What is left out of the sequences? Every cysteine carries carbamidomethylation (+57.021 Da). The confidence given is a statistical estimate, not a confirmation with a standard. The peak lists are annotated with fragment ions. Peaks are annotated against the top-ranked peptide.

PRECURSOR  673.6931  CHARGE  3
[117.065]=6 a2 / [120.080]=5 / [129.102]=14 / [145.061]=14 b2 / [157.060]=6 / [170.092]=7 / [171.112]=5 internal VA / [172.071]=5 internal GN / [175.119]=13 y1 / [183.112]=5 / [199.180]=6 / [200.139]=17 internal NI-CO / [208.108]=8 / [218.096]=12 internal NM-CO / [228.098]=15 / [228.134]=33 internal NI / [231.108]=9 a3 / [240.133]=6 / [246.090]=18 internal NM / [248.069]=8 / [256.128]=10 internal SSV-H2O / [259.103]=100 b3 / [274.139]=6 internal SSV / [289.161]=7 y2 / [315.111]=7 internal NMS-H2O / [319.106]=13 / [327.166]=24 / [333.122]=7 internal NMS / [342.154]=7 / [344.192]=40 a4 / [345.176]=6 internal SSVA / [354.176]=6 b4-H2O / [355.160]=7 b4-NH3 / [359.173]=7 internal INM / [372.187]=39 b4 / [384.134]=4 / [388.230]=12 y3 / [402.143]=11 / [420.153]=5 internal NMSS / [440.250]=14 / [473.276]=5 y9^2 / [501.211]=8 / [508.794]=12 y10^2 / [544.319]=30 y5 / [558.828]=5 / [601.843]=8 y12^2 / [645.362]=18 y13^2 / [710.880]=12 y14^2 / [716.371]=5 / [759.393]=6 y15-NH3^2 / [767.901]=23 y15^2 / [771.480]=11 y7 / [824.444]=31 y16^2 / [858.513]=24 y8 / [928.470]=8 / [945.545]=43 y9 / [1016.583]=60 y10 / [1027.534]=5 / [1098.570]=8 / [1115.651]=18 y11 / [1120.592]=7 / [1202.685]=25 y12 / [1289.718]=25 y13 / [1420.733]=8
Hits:
- SGNIINMSSVASSVKGVVNR 0.99
PTMs: none; Calculated mass: 2018.0579 Da; Precursor error: -0.2 ppm; Cleavages seen: 16 of 19; Measured neutral mass: 2018.057 Da; Residues whose order the peaks leave open: S1-G2, V14-K15, G16-V17

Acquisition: Organism(s): Homo sapiens. Experimental condition: clinical group: histologically normal; time: adult; material: gallbladder; extract: basic reversed-phase peptide fractionation; method: basic reversed-phase fractionation, LTQ Orbitrap Elite; fraction: 01. The peptides result from digestion with trypsin. Fragmented by HCD.